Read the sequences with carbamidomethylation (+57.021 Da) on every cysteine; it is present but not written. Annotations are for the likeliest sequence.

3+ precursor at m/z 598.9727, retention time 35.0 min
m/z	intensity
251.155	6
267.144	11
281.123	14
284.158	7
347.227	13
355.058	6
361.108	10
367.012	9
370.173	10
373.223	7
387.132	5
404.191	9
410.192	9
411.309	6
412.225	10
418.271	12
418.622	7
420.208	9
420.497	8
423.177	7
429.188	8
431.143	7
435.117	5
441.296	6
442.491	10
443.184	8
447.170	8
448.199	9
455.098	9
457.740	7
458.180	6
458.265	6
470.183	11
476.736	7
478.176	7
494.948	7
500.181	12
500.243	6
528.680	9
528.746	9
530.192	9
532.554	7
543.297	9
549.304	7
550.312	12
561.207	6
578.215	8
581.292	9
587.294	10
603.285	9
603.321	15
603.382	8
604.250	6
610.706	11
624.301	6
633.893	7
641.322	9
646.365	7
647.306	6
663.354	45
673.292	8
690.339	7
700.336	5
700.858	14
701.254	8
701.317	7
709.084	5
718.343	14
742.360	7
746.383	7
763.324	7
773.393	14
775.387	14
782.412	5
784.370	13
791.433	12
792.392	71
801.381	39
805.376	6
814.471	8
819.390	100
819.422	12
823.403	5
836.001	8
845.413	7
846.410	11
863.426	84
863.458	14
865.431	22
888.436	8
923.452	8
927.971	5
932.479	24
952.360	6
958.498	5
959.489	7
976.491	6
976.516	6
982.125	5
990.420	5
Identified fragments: y3 (347.227), b3 (373.223), b7++ (410.192), y4 (418.271), int(TEDT) (447.170), b8-H2O++ (457.740), y5 (549.304), b5 (603.321), y6 (663.354), b6-H2O (700.336), b6-NH3 (701.317), b6 (718.343), y7 (792.392), b7-H2O (801.381), b7 (819.390), y8-H2O (845.413), y8-NH3 (846.410), y8 (863.426), b8 (932.479), y9-H2O (958.498), y9-NH3 (959.489), y9 (976.516)
Shortlist:
- KLMTEDTIAENMASIK (confidence 0.99)
Calculated monoisotopic mass: 1793.8903 Da
Error: +3.3 ppm
Matched intensity: 44%
Protein's organism: Brucella abortus
Observed mass: 1793.896 Da
Order taken from the database: K1-M3, T4-E5, S14-K16

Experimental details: Sample organism: Brucella abortus. The study characterises Mpc, a lipid transport complex with homology to the Mla and Pqi systems, in Brucella abortus, looking at its roles in envelope stress tolerance, macrophage survival and outer membrane vesicle lipid composition. This proteomics dataset is a Strep-tag pull-down of MpcA from a strain carrying chromosomal MpcA-StrepTag, used to identify its interaction partners. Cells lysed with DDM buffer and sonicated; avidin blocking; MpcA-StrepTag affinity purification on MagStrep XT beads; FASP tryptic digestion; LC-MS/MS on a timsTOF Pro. Conditions of this sample: material: cell lysate; extract: Strep-tag affinity pull-down of MpcA (MagStrep XT beads). The peptides result from digestion with trypsin. Spectrometer: timsTOF Pro.